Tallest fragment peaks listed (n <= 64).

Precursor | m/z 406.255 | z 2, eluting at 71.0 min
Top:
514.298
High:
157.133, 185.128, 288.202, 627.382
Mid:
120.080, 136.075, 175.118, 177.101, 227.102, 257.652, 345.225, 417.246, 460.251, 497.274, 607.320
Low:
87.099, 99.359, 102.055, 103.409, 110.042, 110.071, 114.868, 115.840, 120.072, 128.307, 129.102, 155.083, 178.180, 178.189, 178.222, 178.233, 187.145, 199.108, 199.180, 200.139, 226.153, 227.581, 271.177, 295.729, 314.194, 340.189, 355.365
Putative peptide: ALLPELR
Reliability: 0.50
Next best: AIIPELR - 0.50
Leucine and isoleucine cannot be told apart here.
Neutral mass: 810.495 Da
Fragment annotation (first sequence): Imm-E = 102.055 | a2 = 157.133 | y1 = 175.118 | b2 = 185.128 | internal PE-CO = 199.108 | internal PE = 227.102 | y4++ = 257.652 | y2-NH3 = 271.177 | y2 = 288.202 | y5++ = 314.194 | internal LPE = 340.189 | y3 = 417.246 | y4-NH3 = 497.274 | y4 = 514.298 | y5 = 627.382

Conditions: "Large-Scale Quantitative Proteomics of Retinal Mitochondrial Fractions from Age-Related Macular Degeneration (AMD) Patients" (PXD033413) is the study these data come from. The sample was taken from Homo sapiens. The digesting enzyme was trypsin. Mass spectrometer: Orbitrap Fusion Lumos.